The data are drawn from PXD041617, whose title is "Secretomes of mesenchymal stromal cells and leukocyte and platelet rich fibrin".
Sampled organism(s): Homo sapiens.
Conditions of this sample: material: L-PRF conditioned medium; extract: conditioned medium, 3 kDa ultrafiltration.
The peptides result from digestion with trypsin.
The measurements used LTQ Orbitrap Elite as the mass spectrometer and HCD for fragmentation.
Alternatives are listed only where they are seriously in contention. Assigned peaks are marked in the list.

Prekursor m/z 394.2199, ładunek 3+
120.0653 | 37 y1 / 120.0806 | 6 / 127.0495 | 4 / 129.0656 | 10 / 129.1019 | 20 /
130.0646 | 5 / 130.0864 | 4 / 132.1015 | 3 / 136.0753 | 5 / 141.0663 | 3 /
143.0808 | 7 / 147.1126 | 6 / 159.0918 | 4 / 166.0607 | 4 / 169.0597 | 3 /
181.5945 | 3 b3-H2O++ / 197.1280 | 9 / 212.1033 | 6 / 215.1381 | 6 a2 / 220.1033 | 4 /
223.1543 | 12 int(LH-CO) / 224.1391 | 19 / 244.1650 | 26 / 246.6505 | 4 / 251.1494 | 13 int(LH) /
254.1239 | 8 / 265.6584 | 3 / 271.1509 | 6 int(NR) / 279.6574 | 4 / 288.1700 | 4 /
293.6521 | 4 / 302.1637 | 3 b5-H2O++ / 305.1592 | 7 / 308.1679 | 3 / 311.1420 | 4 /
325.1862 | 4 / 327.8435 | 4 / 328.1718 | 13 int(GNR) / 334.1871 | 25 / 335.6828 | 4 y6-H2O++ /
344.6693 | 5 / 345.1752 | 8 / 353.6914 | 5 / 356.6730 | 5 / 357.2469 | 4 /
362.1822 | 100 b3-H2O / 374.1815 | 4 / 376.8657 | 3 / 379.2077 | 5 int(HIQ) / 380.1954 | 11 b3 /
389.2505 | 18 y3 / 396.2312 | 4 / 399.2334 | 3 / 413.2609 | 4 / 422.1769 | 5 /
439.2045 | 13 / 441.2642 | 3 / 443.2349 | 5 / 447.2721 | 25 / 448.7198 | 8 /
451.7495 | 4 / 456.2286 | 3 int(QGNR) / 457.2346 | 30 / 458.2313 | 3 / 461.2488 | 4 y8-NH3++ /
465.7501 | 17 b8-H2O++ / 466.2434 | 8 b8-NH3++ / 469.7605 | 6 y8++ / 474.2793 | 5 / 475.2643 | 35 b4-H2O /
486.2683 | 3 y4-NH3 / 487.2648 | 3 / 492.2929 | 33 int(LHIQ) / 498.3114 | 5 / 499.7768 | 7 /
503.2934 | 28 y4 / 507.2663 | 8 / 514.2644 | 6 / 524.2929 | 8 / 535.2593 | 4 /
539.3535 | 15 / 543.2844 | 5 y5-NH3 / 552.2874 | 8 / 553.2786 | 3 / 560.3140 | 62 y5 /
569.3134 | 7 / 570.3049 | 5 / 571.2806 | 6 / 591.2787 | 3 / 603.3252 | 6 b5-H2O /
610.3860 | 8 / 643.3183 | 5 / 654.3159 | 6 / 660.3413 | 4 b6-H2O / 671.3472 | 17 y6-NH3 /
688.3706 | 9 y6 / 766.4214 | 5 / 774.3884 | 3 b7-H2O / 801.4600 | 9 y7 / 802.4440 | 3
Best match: ELHIQGNRLT
How sure: 99%
Formula: C50H85N17O16
Monoisotopic mass: 1179.6360 Da
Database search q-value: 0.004
From protein: Ras suppressor protein 1 (RSU1, Q15404)
Location: 184-193
Termini: one end was not made by the enzyme
Residues the ladder does not order: E1-L2, R8-L9